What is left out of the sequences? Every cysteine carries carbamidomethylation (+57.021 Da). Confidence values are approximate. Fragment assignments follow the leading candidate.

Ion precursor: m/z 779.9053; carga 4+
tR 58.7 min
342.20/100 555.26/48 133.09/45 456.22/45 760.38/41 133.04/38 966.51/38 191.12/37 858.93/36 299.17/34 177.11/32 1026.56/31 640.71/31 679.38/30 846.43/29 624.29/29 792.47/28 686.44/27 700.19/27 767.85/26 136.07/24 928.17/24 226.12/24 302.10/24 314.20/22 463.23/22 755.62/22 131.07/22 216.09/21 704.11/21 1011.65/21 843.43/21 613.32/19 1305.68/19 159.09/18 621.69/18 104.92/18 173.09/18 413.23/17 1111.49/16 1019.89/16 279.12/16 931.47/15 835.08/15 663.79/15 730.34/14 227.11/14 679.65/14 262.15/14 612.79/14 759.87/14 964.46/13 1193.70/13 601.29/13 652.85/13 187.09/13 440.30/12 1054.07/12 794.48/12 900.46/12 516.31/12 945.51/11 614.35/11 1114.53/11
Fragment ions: {"y(4)+": 516.31, "y(5)+ +Y": 679.38, "y(6)+ +L": 792.47, "y(11)++": 652.85, "y(14)++ +EPW": 858.93, "b(3)+ +[+42.0106]-SLV": 342.20, "b(4)+ +A": 413.23, "b(6)+ +EA": 613.32, "b(7)+ +F": 760.38, "a(3)+": 314.20, "imm. Y": 136.07, "imm. W": 159.09}
Top candidate: [+42.0106]-SLVAEAFVSQIAAAEPWPENATLYQQLK
Certainty: probable
Chemical formula: C143H218N34O44
Monoisotopic mass: 3115.5866 Da
Bond coverage: 9 of 27
Taxon: Homo sapiens
Neutral mass: 3115.592 Da
Residues the ladder does not order: S1-V3, E5-A6, V8-A14, E15-W17, P18-T22, Q25-K28

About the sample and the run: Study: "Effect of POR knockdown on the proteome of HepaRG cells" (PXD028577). Source species: Homo sapiens. Recorded for this sample: strain: HepaRG; material: differentiated HepaRG cells. Digestion: trypsin. MS instrument: 6550 iFunnel Q-TOF LC/MS.